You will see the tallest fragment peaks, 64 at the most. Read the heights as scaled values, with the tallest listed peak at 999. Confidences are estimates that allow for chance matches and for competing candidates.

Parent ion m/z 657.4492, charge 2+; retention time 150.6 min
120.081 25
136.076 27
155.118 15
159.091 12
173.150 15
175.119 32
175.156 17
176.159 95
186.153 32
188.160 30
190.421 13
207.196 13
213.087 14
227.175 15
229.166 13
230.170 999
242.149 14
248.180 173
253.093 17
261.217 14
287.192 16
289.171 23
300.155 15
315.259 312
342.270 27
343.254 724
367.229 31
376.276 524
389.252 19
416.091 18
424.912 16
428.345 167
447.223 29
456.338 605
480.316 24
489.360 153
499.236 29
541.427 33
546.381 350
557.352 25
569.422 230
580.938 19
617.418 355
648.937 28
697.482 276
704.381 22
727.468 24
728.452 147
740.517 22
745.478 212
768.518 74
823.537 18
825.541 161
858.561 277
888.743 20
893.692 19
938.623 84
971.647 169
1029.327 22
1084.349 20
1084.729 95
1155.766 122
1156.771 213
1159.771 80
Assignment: [+229.1629]-LIIQAGIK[+229.1629]
Probability correct: 99%
Not ruled out: -
PTMs: a TMT 6/10/11-plex tag on the N-terminus and a TMT 6/10/11-plex tag on K8
Calculated monoisotopic mass: 1312.8848 Da
Bond coverage: 7 of 7
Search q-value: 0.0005
Protein: Deoxycytidylate deaminase (DCTD, P32321)
Position in protein: 116-123
Measured neutral mass: 1312.884 Da
Assigned peaks:
mz,ion
376.276,y1
489.360,y2
546.381,y3
617.418,y4
745.478,y5
858.561,y6
971.647,y7
343.254,b1
456.338,b2
569.422,b3
697.482,b4
768.518,b5
825.541,b6
938.623,b7
728.452,y5-NH3
315.259,a1
428.345,a2
541.427,a3
648.937,precursor-NH3++
227.175,internal-II
242.149,internal-IQ
230.170,tag ion

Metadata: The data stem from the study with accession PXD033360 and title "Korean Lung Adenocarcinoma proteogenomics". Sample from Homo sapiens. The sample: material: lung tissue; clinical group: never-smoker lung adenocarcinoma without EGFR or ALK alteration; extract: tryptic peptides, high-pH reversed-phase fraction, global proteome; fraction: 7. The protease used was trypsin. Fragmentation by HCD; spectra measured on Q Exactive.